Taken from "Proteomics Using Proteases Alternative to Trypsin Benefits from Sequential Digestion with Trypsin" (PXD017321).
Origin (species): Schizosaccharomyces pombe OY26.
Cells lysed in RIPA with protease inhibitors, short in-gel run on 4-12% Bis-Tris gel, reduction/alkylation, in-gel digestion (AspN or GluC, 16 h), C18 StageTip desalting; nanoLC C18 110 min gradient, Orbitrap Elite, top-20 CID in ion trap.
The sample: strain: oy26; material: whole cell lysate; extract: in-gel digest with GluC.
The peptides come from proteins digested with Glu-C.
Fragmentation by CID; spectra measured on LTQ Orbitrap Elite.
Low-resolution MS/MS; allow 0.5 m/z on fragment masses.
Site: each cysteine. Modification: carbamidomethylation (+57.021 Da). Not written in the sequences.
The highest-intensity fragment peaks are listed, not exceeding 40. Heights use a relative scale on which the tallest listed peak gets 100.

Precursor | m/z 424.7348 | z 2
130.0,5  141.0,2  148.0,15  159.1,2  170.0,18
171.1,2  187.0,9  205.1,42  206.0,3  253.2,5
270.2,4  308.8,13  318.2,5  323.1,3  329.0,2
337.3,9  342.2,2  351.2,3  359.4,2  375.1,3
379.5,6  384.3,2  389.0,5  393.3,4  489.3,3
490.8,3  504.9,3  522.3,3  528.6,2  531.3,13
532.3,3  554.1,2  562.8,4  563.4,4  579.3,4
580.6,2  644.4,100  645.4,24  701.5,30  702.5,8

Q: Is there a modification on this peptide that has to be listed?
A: No.

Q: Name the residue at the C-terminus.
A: Glutamate (E).

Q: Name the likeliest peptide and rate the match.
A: IRNFLGE
Confidence: 0.99

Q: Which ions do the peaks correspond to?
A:
y1-18: 130.0
y1: 148.0
y2-18: 187.0
y2: 205.1
b2-17: 253.2
b2: 270.2
y3: 318.2
b3: 384.3
b4: 531.3
b4 isotope: 532.3
y5: 579.3
b5: 644.4
b5 isotope: 645.4
b6: 701.5
b6 isotope: 702.5